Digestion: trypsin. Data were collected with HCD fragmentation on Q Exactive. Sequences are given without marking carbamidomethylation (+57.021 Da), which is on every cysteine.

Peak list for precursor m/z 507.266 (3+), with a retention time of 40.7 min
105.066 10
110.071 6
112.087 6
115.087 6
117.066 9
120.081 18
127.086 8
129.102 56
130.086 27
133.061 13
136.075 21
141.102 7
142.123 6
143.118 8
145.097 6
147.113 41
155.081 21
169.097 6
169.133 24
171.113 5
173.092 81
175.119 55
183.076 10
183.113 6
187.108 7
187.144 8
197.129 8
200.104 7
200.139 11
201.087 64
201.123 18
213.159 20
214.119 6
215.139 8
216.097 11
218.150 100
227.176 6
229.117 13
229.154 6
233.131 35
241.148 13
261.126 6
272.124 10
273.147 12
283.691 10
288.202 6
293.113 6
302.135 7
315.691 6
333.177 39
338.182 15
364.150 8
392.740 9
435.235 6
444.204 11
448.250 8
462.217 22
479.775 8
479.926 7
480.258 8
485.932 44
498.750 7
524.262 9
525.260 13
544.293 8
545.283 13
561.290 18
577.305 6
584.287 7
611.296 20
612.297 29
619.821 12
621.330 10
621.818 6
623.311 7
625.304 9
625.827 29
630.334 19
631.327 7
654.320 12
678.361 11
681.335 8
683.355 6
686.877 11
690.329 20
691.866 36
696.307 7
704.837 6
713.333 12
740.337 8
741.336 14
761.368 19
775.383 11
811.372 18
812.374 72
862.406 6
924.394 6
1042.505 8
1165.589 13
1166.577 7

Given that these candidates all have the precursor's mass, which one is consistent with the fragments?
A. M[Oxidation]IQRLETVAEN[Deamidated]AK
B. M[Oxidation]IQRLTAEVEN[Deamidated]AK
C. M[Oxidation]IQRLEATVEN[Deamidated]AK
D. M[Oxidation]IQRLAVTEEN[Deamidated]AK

B; M[Oxidation]IQRLTAEVEN[Deamidated]AK.

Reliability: 0.99
Annotated peaks: 112.087: immonium R-NH3; 129.102: y1-H2O; 130.086: y1-NH3; 147.113: y1; 197.129: b2-CH4SO; 200.139: y2-H2O; 201.123: y2-NH3; 218.150: y2; 233.131: a2; 261.126: b2; 273.147: b4^2+; 302.135: TAE internal; 333.177: y3; 444.204: y4-H2O; 462.217: y4; 480.258: b8^2+; 485.932: prec-CH4SO^3+; 545.283: b4; 561.290: y5; 621.330: y11-H2O^2+; 621.818: y11-NH3^2+; 630.334: y11^2+; 678.361: y12-NH3^2+; 686.877: y12^2+; 690.329: y6; 761.368: y7; 862.406: y8